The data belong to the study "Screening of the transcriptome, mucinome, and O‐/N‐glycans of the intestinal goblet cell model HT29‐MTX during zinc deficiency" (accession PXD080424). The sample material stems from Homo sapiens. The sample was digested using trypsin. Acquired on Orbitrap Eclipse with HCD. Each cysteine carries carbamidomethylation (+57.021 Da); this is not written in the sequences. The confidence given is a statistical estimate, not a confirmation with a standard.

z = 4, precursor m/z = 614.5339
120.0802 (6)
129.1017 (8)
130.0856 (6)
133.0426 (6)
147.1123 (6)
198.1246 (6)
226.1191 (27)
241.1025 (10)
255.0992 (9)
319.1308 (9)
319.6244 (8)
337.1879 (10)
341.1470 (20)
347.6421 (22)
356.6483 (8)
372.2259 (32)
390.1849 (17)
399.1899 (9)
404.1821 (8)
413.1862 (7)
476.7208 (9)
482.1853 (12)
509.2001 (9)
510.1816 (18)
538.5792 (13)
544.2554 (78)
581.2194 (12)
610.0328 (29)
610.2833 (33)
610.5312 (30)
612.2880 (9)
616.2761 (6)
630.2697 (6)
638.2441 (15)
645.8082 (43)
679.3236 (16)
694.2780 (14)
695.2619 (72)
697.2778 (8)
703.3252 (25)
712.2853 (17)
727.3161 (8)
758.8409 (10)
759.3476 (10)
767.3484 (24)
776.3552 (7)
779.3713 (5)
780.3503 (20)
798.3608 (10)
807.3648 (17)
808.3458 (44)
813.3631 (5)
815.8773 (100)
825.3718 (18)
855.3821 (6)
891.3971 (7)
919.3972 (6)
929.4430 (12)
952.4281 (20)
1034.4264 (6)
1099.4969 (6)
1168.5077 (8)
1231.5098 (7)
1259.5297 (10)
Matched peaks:
y1: 147.1123
y3: 372.2259
y5: 679.3236
y7: 891.3971
y10++: 645.8082
y11++: 703.3252
y12++: 767.3484
y13++: 815.8773
y13+++: 544.2554
y16++: 929.4430
y20+++: 776.3552
b7: 712.2853
b7++: 356.6483
b8: 825.3718
b8++: 413.1862
y1-H2O: 129.1017
y1-NH3: 130.0856
y12-NH3++: 758.8409
b4-H2O: 509.2001
b4-NH3: 510.1816
b4-H2O++: 255.0992
b5-NH3: 581.2194
b6-NH3: 638.2441
b6-H2O++: 319.1308
b6-NH3++: 319.6244
b7-H2O: 694.2780
b7-NH3: 695.2619
b7-H2O++: 347.6421
b8-H2O: 807.3648
b8-NH3: 808.3458
b8-H2O++: 404.1821
prec-H2O++++: 610.0328
prec-NH3++++: 610.2833
int PQ-CO: 198.1246
int PQ: 226.1191
int PQD: 341.1470
F immonium: 120.0802
C(cam) immonium: 133.0426
prec-NH3++++ M+1: 610.5312
y12-NH3++ M+1: 759.3476
Best hit: QCTHAGGLPQDWRGPDFCPQK
Match confidence: 99%
Modifications: only the fixed ones
Chemical formula: C105H155N33O32S2
Monoisotopic mass: 2454.0957 Da
Intensity explained: 79%
Species: Homo sapiens
Neutral mass: 2454.106 Da